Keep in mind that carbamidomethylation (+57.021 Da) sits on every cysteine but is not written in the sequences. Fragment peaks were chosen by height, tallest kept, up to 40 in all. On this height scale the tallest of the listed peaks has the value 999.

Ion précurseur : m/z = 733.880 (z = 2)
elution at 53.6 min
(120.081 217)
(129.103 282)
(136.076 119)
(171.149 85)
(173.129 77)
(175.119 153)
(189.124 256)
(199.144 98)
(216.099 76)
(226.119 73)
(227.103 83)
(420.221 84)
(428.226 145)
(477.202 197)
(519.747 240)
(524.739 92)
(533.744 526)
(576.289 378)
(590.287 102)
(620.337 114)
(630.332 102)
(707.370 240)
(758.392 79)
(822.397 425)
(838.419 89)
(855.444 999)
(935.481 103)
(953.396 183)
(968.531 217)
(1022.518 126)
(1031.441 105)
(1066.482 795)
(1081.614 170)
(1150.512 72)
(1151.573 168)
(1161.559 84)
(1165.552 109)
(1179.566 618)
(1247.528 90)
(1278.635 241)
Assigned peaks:
189.12  y2
216.10  int SAG
524.74  b11-H2O(2+)
533.74  b11(2+)
590.29  b12(2+)
1066.48  b11
1151.57  a12
1161.56  b12-H2O
1179.57  b12
1278.64  b13
Leading candidate: LPETGTHDSAGLVVA
Estimated probability: 55%
Observed mass: 1465.745 Da

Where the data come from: Enzymatic digestion was performed using trypsin. Tandem mass spectra were obtained on Orbitrap Fusion Lumos by means of HCD fragmentation.